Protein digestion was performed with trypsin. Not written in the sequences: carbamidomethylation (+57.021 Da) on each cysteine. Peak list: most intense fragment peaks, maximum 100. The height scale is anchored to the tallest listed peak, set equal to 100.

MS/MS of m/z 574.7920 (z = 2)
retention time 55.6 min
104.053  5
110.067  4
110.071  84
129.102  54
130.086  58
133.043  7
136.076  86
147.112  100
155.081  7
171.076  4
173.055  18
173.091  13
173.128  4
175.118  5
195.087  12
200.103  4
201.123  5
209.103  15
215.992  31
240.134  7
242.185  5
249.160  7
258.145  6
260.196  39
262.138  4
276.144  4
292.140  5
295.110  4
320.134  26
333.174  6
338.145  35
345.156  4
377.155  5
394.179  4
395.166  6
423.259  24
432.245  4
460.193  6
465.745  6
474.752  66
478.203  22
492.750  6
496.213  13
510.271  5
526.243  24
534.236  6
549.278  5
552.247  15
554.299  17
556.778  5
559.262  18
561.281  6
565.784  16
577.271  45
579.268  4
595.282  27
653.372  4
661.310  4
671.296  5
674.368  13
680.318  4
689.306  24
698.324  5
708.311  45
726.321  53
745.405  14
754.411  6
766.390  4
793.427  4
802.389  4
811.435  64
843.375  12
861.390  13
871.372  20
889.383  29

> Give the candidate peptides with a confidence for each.
EAHGTVMYIK (99%)

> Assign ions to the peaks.
147.11 -> y1+ +K; 260.20 -> y2+ +I; 423.26 -> y3+ +Y; 554.30 -> y4+ +M; 653.37 -> y5+ +V; 754.41 -> y6+ +T; 811.44 -> y7+ +G; 474.75 -> y8++ +H; 510.27 -> y9++ +A; 338.15 -> b3+ +EAH; 395.17 -> b4+ +G; 496.21 -> b5+ +T; 595.28 -> b6+ +V; 726.32 -> b7+ +M; 889.38 -> b8+ +Y; 129.10 -> y1-H2O+; 130.09 -> y1-NH3+; 242.19 -> y2-H2O+; 793.43 -> y7-H2O+; 465.75 -> y8-H2O++; 320.13 -> b3-H2O+; 377.16 -> b4-H2O+; 478.20 -> b5-H2O+; 577.27 -> b6-H2O+; 708.31 -> b7-H2O+; 871.37 -> b8-H2O+; 173.09 -> a2+; 698.32 -> a7+; 861.39 -> a8+; 565.78 -> precursor-H2O++; 173.13 -> int(TV-CO); 195.09 -> int(HG); 201.12 -> int(TV); 209.10 -> int(AH); 240.13 -> int(GTV-H2O); 258.15 -> int(GTV); 295.11 -> int(MY); 394.18 -> int(VMY); 104.05 -> M immonium; 110.07 -> H immonium; 136.08 -> Y immonium

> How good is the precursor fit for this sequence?
The theoretical value, m/z 574.7921, yields a relative error of -0.1 ppm.

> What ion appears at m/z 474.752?
mz=474.752; ion=y8++; description=the last 8 residues (HGTVMYIK), charge 2+